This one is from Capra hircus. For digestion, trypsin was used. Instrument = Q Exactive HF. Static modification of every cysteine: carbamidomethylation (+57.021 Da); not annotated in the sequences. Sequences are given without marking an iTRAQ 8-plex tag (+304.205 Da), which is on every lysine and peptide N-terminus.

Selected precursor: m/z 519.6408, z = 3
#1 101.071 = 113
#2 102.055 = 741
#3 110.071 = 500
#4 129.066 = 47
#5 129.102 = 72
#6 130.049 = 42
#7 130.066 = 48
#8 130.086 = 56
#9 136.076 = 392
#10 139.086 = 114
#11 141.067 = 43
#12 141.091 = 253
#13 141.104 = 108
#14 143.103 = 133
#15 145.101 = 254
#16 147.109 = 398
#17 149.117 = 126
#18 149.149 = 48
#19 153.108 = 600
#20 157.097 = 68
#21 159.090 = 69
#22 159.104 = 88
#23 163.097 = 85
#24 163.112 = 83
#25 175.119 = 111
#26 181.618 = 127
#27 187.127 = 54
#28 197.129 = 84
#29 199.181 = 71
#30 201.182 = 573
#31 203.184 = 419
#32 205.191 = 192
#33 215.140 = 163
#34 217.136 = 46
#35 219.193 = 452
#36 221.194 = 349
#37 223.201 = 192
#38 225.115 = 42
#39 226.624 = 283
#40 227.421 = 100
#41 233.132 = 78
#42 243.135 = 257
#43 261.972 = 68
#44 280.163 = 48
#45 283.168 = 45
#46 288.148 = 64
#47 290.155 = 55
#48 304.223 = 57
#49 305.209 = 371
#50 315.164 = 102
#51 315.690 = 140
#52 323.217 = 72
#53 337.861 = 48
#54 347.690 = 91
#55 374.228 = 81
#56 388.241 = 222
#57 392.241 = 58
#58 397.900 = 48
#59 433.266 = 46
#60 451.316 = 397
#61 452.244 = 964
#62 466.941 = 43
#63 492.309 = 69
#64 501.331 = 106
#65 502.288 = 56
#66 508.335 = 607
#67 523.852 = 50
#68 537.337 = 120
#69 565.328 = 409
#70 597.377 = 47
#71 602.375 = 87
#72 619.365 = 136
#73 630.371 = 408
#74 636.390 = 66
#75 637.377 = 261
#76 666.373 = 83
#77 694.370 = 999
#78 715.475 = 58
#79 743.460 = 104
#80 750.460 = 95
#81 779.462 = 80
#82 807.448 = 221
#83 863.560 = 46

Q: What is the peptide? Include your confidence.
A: M[+15.9949]LEILEGK
Confidence: secure

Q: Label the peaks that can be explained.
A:
* 451.316 = y1
* 508.335 = y2
* 637.377 = y3
* 750.460 = y4
* 452.244 = b1
* 565.328 = b2
* 694.370 = b3
* 807.448 = b4
* 619.365 = y3-H2O
* 501.331 = b2-CH4SO
* 630.371 = b3-CH4SO
* 537.337 = a2
* 666.373 = a3
* 779.462 = a4
* 102.055 = immonium E
* 305.209 = tag ion